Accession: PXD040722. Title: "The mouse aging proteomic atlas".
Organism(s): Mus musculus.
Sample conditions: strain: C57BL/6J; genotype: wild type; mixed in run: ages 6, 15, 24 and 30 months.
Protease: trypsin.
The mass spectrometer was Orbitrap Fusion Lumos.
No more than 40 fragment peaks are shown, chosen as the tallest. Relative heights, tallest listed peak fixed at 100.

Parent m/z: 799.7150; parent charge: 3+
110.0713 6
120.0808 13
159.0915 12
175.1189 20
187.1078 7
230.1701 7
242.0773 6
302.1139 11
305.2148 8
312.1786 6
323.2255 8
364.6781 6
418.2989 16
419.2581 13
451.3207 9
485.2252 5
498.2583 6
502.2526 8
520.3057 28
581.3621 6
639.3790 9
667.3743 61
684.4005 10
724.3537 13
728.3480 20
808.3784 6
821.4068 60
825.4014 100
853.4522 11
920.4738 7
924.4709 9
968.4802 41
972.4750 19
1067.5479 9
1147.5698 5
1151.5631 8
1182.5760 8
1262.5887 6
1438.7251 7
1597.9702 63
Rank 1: [TMTpro]-NTFWDVDGSM[Oxidation]VPPEW[Trp->Kynurenin]HR (prob. 90%)
Modifications: a TMTpro tag on the N-terminus, oxidation on M10 and oxidation to kynurenine on W15 | Molecular formula: C101[13C]7H154N26[15N]2O32S | Precursor error: +2.1 ppm | Bonds covered: 13 of 16 | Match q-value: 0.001 | Taxon: Mus musculus | Order not shown by the fragments: G8-M10, P13-E14
Fragment ions: [(175.1189, "y1+ +R"), (312.1786, "y2+ +H"), (502.2526, "y3+ +W[Trp->Kynurenin]"), (728.3480, "y5+ +PE"), (364.6781, "y5++"), (825.4014, "y6+ +P"), (924.4709, "y7+ +V"), (419.2581, "b1+ +[TMTpro]-N"), (520.3057, "b2+ +T"), (667.3743, "b3+ +F"), (853.4522, "b4+ +W"), (968.4802, "b5+ +D"), (1067.5479, "b6+ +V"), (1182.5760, "b7+ +D"), (485.2252, "y3-NH3+"), (808.3784, "y6-NH3+"), (1151.5631, "y10-CH4SO+"), (639.3790, "a3+"), (302.1139, "internal WD"), (110.0713, "immonium H"), (120.0808, "immonium F"), (159.0915, "immonium W"), (305.2148, "tag ion")]